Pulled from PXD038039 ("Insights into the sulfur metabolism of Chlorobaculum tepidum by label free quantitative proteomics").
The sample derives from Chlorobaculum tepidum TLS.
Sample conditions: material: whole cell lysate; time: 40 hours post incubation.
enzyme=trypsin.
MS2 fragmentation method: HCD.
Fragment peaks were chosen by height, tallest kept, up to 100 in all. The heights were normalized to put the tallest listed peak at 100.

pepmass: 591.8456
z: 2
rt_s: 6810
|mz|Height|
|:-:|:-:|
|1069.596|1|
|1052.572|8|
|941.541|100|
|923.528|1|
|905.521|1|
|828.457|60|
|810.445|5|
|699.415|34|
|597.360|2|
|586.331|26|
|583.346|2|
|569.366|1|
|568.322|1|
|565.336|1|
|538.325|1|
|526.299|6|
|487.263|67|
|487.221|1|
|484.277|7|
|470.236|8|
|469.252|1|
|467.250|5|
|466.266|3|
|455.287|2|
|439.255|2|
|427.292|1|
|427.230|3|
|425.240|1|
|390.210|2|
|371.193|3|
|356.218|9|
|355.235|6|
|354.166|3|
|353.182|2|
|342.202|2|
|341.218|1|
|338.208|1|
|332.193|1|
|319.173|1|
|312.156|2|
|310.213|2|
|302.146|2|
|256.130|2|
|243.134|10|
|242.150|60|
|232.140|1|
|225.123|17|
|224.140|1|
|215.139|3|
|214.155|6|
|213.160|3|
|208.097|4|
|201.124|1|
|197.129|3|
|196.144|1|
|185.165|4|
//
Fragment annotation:
* 232.140 = y2
* 319.173 = y3
* 390.210 = y4
* 487.263 = y5
* 586.331 = y6
* 699.415 = y7
* 828.457 = y8
* 941.541 = y9
* 1069.596 = y10
* 242.150 = b2
* 355.235 = b3
* 484.277 = b4
* 597.360 = b5
* 302.146 = y3-17
* 469.252 = y5-18
* 470.236 = y5-17
* 568.322 = y6-18
* 810.445 = y8-18
* 923.528 = y9-18
* 1052.572 = y10-17
* 526.299 = y10-18^2
* 224.140 = b2-18
* 225.123 = b2-17
* 338.208 = b3-17
* 466.266 = b4-18
* 467.250 = b4-17
* 214.155 = a2
* 569.366 = a5
* 185.165 = int(LV-28)
* 197.129 = int(VP)
* 213.160 = int(LV)
* 215.139 = int(IE-28)
* 243.134 = int(IE)
* 256.130 = int(PAS)
* 310.213 = int(LVP)
* 342.202 = int(ELV)
* 353.182 = int(QIE-18)
* 356.218 = int(IEL)
* 371.193 = int(QIE)
* 439.255 = int(ELVP)
* 455.287 = int(IELV)
Assignment: LQIELVPASGR
Estimated confidence: 0.99
Mods: none; Theoretical neutral mass: 1181.6768 Da; Matched intensity: 95%; Cleavages seen: 9 of 10; Protein: P840 reaction center 17 kDa protein (pscD, Q8KEP5); Position in protein: 47-57; Neutral mass: 1181.677 Da